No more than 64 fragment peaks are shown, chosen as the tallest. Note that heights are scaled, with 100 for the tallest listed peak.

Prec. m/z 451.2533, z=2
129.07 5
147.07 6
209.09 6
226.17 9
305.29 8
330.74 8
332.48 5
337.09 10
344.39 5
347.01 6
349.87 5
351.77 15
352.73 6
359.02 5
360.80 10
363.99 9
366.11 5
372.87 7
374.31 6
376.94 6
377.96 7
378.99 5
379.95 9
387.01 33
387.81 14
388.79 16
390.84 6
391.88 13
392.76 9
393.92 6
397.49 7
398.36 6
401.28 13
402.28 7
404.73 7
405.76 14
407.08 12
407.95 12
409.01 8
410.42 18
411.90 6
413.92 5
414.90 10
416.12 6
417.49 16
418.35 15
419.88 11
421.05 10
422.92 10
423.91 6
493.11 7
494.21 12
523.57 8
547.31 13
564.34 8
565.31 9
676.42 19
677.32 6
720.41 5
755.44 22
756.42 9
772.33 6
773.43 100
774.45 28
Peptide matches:
1. KPEEISAK (prob. 99%)
PTMs: none
Mass error: +0.4 ppm
Bond coverage: 6 of 7
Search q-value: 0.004
Protein: Chaperone protein DnaK (dnaK, Q49539)
Neutral mass: 900.492 Da
Peptide ends: one end was not made by the enzyme
Order not shown by the fragments: S6-A7
Fragment annotation: 129.07 y1-H2O, 147.07 y1, 209.09 b2-NH3, 226.17 b2, 305.29 y3, 387.01 y7++, 401.28 y4-NH3, 418.35 y4, 547.31 y5, 676.42 y6, 677.32 y6 isotope, 755.44 b7, 773.43 y7, 774.45 y7 isotope

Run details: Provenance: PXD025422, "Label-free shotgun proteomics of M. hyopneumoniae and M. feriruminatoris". The study's record names Mesomycoplasma hyopneumoniae 232 and Mycoplasma feriruminatoris. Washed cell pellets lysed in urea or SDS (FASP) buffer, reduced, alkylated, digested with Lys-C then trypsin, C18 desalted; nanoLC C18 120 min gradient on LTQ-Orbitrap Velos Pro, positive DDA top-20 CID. Experimental condition: strain: 232; material: cells; medium: Hayflick medium without glucose with 0.5% sodium pyruvate; time: 48 h growth. Proteins were subjected to digestion with trypsin. Instrument and fragmentation method: LTQ Orbitrap Velos, CID. Fragment masses are of low resolution, good to about 0.5 m/z.